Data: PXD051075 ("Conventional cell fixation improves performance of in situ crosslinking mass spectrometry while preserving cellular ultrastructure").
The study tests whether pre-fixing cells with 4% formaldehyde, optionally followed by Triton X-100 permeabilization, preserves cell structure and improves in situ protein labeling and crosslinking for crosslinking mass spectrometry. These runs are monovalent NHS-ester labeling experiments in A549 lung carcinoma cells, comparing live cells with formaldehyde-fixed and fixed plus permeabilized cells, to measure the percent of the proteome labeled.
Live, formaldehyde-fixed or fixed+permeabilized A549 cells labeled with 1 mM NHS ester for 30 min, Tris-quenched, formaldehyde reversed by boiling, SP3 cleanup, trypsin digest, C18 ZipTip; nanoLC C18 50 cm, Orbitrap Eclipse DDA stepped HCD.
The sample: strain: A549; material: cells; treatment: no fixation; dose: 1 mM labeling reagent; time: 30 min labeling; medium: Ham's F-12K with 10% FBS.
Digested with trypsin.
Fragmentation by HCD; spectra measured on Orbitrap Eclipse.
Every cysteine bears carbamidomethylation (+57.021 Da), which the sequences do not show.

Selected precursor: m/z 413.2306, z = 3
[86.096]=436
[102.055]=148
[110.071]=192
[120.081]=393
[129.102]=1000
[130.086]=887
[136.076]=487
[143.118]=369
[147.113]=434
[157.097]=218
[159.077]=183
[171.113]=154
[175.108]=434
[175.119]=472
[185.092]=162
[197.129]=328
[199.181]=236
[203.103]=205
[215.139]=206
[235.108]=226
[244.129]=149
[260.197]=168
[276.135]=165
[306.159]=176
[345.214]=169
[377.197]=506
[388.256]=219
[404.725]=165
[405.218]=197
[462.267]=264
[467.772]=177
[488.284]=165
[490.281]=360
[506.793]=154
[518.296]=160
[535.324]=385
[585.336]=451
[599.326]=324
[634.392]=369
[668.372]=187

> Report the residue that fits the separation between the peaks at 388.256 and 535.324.
The difference is 147.068, which corresponds to phenylalanine (F), residue mass 147.068.

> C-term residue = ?
Lysine (K)

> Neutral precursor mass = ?
Taking the proton mass 1.00728 off the m/z and then multiplying by 3 gives 1236.670 Da.

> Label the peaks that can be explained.
  86.096 Imm-L/I
  120.081 Imm-F
  129.102 y1-H2O
  130.086 y1-NH3
  147.113 y1
  175.108 a2
  185.092 b2-H2O
  203.103 b2
  260.197 y2
  276.135 int. FGA
  388.256 y4
  467.772 y9++
  518.296 y10++
  535.324 y5
  634.392 y6

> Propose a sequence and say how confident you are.
TTTGN[+0.9840]KVFGALK
Probability: 0.95